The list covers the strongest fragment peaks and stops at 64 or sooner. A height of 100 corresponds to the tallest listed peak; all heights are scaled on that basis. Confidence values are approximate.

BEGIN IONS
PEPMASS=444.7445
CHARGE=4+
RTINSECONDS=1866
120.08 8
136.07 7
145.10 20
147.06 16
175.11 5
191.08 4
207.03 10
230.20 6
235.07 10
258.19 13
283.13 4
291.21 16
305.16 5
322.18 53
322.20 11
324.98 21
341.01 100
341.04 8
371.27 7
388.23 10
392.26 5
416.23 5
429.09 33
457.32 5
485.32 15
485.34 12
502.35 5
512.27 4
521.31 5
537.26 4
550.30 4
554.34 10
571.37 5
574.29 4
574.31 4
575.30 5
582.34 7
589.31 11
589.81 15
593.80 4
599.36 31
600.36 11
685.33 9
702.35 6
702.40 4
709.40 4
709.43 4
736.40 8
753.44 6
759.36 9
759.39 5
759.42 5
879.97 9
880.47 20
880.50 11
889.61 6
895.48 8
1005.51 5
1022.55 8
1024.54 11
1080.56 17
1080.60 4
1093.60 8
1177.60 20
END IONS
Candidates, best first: {"[iTRAQ4plex]-LLNNPGQADK[iTRAQ4plex]DFR": 0.99}
Modified residues: an iTRAQ 4-plex tag on the N-terminus and an iTRAQ 4-plex tag on K10; Share of listed intensity explained: 32%; Backbone bonds with an ion: 8 of 12; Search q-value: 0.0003; Organism: Arabidopsis thaliana; Measured neutral mass: 1774.949 Da
Fragment annotation:
322.18: y2
599.36: b4
1177.60: y9
1080.56: y8
589.81: y9 2+ isotope
485.32: b3
589.31: y9 2+
895.48: y6
736.40: b6-NH3
371.27: b2
582.34: b4-NH3
230.20: a1
753.44: b6
457.32: a3
571.37: a4
1005.51: y7-H2O
305.16: y2-NH3
512.27: y7 2+
709.40: y4

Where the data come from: Material from Arabidopsis thaliana was analysed. Sample conditions: material: root; fraction: SCX fraction 48. The protease here was trypsin. The instrument in this experiment was TripleTOF 5600.